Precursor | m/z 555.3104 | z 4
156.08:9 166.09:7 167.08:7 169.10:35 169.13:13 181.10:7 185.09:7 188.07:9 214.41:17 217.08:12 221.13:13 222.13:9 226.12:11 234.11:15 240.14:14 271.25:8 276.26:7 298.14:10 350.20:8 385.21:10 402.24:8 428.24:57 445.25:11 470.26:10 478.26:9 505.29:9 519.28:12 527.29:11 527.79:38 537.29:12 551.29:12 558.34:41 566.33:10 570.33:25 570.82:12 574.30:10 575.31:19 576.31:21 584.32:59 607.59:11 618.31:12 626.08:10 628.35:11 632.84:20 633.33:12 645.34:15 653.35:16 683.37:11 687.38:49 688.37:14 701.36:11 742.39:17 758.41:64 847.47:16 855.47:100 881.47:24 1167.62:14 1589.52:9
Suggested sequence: SAKPTKPAASDLPVPAEGVRNI
Est. probability: 0.90
Next best: none in contention
Formula: C97H164N28O31
Precursor error: +0.3 ppm
Matched intensity: 50%
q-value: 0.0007
From protein: Caldesmon (CALD1, Q05682)
Position in protein: 691-712
Precursor neutral mass: 2217.212 Da
Residues the ladder does not order: S1-S10, G18-V19, R20-I22
Peaks accounted for: 855.47: y8 | 758.41: y7 | 584.32: b12^2 | 428.24: y8^2 | 687.38: y6 | 558.34: y5 | 527.79: b11^2 | 169.10: internal PA | 632.84: b13^2 | 575.31: b12-H2O^2 | 1167.62: b12 | 298.14: internal PAE | 470.26: b10^2 | 402.24: y3

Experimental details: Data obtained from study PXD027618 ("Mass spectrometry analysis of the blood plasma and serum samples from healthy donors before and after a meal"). Species sampled: Homo sapiens. Recorded for this sample: material: blood serum; clinical group: healthy; extract: endogenous peptides (below 10 kDa ultrafiltrate, C18 desalted). Enzyme: none (no digestion step). Run on Q Exactive HF.